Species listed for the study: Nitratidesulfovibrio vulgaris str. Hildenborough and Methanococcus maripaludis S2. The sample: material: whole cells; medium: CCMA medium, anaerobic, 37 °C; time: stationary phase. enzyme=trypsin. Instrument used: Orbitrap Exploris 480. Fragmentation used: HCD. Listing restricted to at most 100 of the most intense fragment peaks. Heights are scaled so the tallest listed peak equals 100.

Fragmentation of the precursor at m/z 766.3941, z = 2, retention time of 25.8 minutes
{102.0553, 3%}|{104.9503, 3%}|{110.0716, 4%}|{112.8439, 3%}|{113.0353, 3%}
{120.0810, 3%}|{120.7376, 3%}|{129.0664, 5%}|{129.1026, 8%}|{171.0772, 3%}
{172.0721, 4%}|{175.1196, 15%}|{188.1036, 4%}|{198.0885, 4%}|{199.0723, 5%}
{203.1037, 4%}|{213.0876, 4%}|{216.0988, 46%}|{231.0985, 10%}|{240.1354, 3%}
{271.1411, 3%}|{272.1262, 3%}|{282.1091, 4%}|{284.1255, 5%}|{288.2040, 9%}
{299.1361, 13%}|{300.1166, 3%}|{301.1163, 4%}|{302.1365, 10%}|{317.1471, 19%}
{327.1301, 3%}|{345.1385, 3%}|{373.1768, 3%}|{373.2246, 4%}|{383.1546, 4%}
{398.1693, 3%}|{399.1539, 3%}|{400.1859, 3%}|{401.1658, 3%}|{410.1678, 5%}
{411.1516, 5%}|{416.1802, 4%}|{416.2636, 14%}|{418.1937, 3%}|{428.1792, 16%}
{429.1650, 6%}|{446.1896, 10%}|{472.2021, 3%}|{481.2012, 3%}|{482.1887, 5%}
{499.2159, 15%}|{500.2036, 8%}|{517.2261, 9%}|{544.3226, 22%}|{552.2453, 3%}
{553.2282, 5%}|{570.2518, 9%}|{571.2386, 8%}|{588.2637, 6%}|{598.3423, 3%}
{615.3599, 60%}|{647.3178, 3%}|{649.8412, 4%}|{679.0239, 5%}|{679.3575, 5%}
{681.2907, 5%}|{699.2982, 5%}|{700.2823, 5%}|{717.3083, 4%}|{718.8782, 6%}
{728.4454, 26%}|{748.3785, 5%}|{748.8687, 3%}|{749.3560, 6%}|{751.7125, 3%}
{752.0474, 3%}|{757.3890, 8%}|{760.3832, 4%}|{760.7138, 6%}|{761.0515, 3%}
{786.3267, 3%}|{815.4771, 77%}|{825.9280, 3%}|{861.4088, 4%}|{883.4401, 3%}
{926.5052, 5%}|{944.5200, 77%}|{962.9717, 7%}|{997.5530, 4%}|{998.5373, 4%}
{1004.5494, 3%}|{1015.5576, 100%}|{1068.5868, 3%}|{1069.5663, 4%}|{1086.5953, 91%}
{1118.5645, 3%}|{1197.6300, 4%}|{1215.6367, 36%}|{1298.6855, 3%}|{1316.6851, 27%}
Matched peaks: 102.0553 is imm E | 175.1196 is y1 | 188.1036 is a2 | 198.0885 is b2-H2O | 199.0723 is b2-NH3 | 203.1037 is TE-CO internal | 213.0876 is TE-H2O internal | 216.0988 is b2 | 231.0985 is TE internal | 272.1262 is EAA internal | 284.1255 is TEA-H2O internal | 288.2040 is y2 | 299.1361 is b3-H2O | 300.1166 is b3-NH3 | 302.1365 is TEA internal | 317.1471 is b3 | 401.1658 is EAAE internal | 416.1802 is NTEA internal | 416.2636 is y3 | 418.1937 is a4 | 428.1792 is b4-H2O | 429.1650 is b4-NH3 | 446.1896 is b4 | 499.2159 is b5-H2O | 500.2036 is b5-NH3 | 517.2261 is b5 | 544.3226 is y4 | 570.2518 is b6-H2O | 571.2386 is b6-NH3 | 588.2637 is b6 | 615.3599 is y5 | 649.8412 is y12-H2O 2+ | 699.2982 is b7-H2O | 700.2823 is b7-NH3 | 717.3083 is b7 | 728.4454 is y6 | 757.3890 is prec-H2O 2+ | 786.3267 is b8-H2O | 815.4771 is y7 | 926.5052 is y8-H2O | 944.5200 is y8 | 997.5530 is y9-H2O | 998.5373 is y9-NH3 | 1015.5576 is y9 | 1068.5868 is y10-H2O | 1069.5663 is y10-NH3 | 1086.5953 is y10 | 1197.6300 is y11-H2O | 1215.6367 is y11 | 1298.6855 is y12-H2O | 1316.6851 is y12
Best match: TNTEAAESIAQQLR
Match confidence: very strong, 99%
Elemental formula: C62H106N20O25
Precursor mass error: +6.4 ppm
Matched intensity: 82%
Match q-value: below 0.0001
Protein's organism: Nitratidesulfovibrio vulgaris
Precursor neutral mass: 1530.774 Da